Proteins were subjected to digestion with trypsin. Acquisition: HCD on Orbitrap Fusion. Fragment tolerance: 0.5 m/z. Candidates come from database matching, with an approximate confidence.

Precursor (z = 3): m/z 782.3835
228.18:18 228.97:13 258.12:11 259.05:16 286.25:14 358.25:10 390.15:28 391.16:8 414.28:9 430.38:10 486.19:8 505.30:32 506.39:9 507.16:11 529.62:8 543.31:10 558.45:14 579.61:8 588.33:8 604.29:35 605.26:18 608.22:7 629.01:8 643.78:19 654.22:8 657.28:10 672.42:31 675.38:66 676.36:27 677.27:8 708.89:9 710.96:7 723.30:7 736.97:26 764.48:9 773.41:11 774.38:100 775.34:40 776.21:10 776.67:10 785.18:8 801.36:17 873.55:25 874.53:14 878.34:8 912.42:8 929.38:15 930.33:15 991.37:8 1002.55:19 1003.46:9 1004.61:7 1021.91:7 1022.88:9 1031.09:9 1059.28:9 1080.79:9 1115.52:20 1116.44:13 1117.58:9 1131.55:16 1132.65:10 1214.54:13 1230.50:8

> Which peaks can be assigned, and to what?
y4 390.15; y5 +D 505.30; y6 +V 604.29; y7 +A 675.38; y8 +V 774.38; y9 +V 873.55; y10 +E 1002.55; y11 +E 1131.55; y12 +V 1230.50; y14^2 +GE 708.89; y15^2 +E 773.41; b3 +SVV 286.25; b4 +Q 414.28; b5 +E 543.31; b8 +EKE 929.38; b10 +GE 1115.52; b10^2 558.45; b11 +V 1214.54; b11^2 608.22; b13^2 +EE 736.97; y7-H2O 657.28; b6-H2O 654.22; a3 or y2-H2O 258.12; b12^2 or b6 672.42; p-H2O^3 776.67; y4+i 391.16; y5+i 506.39; y6+i 605.26; y7+i 676.36; y8+i 775.34; y9+i 874.53; y10+i 1003.46; b10+i 1116.44; y11+i 1132.65

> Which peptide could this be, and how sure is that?
SVVQEEKEGEVEEVVAVDGGEK
P(correct): 99%

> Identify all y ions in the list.
y4, y5, y6, y7, y8, y9, y10, y11, y12, y14 and y15.

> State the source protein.
Ribosomal protein L1p/L10e family (T20N10_10, Q9LXT5), residues 277 to 298 (other genes whose proteins hold it: 2).

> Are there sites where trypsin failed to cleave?
Missed sites: 1, after K7.